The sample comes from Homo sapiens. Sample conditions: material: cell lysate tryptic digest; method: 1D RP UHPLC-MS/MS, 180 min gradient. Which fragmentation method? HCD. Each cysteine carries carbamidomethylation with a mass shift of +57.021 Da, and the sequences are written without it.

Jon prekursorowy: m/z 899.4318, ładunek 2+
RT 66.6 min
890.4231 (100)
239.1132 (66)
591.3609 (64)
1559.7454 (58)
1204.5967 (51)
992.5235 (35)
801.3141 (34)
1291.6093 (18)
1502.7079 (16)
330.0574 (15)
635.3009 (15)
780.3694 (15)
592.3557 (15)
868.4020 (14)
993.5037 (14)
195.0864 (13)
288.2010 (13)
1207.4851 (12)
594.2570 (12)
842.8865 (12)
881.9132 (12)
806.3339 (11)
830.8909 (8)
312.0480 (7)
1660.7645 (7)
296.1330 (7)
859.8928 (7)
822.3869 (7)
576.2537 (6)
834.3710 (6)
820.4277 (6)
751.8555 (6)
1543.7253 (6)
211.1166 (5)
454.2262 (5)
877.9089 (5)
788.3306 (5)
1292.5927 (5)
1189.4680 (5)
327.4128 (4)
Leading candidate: HTGPNSPDTANDGFVRL [confident]
Modified residues: none | Theoretical neutral mass: 1796.8442 Da | Precursor mass error: +2.7 ppm | Share of listed intensity explained: 74% | Bonds covered: 9 of 16 | Stretches of unproven order: P4-N5, P7-D8, T9-A10, N11-D12, G13-V15, R16-L17
Fragment assignments:
288.2010: y2
591.3609: y5
820.4277: y7
992.5235: y9
1204.5967: y11
1291.6093: y12
1502.7079: y14
751.8555: y14++
1559.7454: y15
780.3694: y15++
1660.7645: y16
830.8909: y16++
239.1132: b2
296.1330: b3
594.2570: b6
806.3339: b8
1207.4851: b12
822.3869: y16-NH3++
576.2537: b6-H2O
788.3306: b8-H2O
1189.4680: b12-H2O
211.1166: a2
890.4231: precursor-H2O++